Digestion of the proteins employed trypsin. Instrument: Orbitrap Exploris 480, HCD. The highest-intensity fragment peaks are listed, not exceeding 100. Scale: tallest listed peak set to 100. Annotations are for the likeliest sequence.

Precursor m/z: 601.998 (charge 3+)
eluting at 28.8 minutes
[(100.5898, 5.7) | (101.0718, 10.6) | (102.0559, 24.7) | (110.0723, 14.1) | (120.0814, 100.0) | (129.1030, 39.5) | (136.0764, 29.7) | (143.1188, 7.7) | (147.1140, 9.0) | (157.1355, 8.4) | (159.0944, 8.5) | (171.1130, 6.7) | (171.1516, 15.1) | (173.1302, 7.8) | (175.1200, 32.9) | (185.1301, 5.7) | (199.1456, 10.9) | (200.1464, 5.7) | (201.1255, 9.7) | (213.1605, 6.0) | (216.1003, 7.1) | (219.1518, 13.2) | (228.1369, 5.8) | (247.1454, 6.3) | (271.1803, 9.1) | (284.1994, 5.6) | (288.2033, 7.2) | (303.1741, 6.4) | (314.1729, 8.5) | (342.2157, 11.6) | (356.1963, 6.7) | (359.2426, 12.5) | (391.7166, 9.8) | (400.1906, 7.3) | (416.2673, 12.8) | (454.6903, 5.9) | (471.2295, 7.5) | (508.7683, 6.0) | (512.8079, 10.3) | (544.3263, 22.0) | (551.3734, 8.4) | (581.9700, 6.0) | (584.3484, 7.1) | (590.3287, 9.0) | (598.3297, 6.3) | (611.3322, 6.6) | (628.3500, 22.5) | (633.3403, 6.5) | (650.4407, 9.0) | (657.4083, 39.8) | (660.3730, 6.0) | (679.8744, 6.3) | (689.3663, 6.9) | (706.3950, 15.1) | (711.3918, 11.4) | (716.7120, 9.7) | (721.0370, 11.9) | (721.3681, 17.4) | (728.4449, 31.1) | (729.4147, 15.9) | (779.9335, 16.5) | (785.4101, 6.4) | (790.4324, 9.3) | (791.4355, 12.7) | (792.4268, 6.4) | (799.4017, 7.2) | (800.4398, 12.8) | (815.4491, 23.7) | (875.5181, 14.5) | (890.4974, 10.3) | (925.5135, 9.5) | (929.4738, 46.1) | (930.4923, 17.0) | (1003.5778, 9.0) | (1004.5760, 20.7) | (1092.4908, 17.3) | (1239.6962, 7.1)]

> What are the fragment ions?
175.1200 -> y1 +R, 288.2033 -> y2 +I, 416.2673 -> y3 +Q, 544.3263 -> y4 +Q, 657.4083 -> y5 +L, 728.4449 -> y6 +A, 875.5181 -> y7 +F, 1004.5760 -> y8 +E, 628.3500 -> b6, 800.4398 -> b8 +TA, 929.4738 -> b9 +E, 815.4491 -> b15^2+, 271.1803 -> y2-17, 611.3322 -> b6-17, 711.3918 -> b7-18, 356.1963 -> b7-18^2+, 391.7166 -> b8-18^2+, 101.0718 -> imm Q, 102.0559 -> imm E, 120.0814 -> imm F

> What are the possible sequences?
RLTAGETAEFALQQIR 99%

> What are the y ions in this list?
y1, y2, y3, y4, y5, y6, y7 and y8.

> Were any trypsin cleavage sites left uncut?
1 missed, following R1.